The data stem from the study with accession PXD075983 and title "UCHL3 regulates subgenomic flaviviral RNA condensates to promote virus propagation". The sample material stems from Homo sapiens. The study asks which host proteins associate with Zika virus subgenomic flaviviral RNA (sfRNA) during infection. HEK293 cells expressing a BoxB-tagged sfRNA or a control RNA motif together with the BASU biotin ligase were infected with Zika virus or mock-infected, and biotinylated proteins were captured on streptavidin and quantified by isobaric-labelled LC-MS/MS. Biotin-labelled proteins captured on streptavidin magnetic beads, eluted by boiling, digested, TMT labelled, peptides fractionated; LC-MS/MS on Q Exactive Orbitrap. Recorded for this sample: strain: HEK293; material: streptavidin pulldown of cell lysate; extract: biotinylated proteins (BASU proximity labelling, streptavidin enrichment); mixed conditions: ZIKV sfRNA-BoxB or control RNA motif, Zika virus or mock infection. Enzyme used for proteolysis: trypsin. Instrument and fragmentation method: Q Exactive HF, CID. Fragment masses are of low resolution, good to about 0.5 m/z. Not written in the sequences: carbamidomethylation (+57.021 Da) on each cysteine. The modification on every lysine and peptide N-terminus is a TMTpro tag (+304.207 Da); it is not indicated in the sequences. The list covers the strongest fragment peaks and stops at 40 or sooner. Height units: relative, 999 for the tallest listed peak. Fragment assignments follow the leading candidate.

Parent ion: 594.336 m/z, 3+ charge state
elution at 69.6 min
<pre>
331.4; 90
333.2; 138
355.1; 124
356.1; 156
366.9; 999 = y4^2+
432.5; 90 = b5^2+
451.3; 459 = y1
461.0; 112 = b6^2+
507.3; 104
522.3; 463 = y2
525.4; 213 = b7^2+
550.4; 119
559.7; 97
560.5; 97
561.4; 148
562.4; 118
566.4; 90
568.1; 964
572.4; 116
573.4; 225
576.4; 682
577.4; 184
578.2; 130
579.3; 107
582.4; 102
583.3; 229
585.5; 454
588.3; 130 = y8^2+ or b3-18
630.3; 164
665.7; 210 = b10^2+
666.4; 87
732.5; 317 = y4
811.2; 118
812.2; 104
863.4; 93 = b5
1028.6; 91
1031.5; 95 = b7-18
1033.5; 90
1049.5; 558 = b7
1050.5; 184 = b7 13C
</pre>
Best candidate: AETQEGEPIAK
How sure: almost certain
Modifications: only the fixed ones; Elemental formula: C65[13C]14H131N15[15N]4O26; Calculated mass: 1779.9864 Da; Bonds covered: 5 of 10; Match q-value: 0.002; Protein: Peptidyl-prolyl cis-trans isomerase E (PPIE, Q9UNP9); Organism: Homo sapiens